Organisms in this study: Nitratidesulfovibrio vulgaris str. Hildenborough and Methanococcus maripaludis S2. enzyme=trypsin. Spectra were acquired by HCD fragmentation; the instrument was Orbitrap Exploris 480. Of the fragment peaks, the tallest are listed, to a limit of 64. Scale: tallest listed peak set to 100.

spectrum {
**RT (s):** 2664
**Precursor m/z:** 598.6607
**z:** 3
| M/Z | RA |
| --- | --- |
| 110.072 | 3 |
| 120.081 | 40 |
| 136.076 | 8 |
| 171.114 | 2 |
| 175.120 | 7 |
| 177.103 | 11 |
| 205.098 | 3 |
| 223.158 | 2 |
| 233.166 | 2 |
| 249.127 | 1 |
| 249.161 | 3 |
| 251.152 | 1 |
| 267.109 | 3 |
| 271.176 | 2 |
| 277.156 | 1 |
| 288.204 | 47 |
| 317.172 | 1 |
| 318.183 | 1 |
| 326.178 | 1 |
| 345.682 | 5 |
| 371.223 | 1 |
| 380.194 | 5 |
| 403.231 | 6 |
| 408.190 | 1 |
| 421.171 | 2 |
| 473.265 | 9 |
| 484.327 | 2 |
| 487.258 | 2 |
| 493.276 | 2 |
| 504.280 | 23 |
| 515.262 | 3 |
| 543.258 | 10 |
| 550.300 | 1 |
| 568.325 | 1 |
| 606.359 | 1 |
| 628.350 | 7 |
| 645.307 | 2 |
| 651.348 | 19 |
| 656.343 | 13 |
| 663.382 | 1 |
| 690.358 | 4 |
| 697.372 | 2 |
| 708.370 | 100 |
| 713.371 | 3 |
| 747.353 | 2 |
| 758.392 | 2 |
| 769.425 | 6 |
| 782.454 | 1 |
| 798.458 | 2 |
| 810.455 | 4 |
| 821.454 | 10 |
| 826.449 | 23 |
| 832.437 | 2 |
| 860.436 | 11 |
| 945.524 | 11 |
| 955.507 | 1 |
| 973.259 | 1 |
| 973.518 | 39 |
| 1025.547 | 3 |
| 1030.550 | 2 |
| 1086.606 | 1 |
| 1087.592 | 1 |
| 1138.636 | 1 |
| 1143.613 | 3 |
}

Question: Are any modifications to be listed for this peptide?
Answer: The answer is no.

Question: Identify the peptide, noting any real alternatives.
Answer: YLEHILGFIGFTDIR
How sure: 99%

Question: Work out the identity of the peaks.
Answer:
110.072,imm. H
120.081,imm. F
136.076,imm. Y
171.114,LG internal
175.120,y1
177.103,GF-CO internal
205.098,GF internal
223.158,HI-CO internal
249.161,a2
251.152,HI internal
267.109,EH internal
271.176,y2-NH3
277.156,b2
288.204,y2
317.172,y5-H2O++
318.183,LGF internal
326.178,y5++
345.682,y6-H2O++
380.194,LEH internal
403.231,y3
421.171,GFTD internal
487.258,b8++
493.276,LEHI internal
504.280,y4
515.262,a4
543.258,b4
628.350,a5
651.348,y5
656.343,b5
690.358,y6-H2O
708.370,y6
769.425,b6
798.458,a7
821.454,y7
826.449,b7
945.524,a8
955.507,b8-H2O
973.518,b8
1025.547,y9
1086.606,b9
1138.636,y10

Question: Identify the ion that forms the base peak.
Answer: Assignment for m/z 708.370: y6, i.e. the last 6 residues (GFTDIR), charge 1+.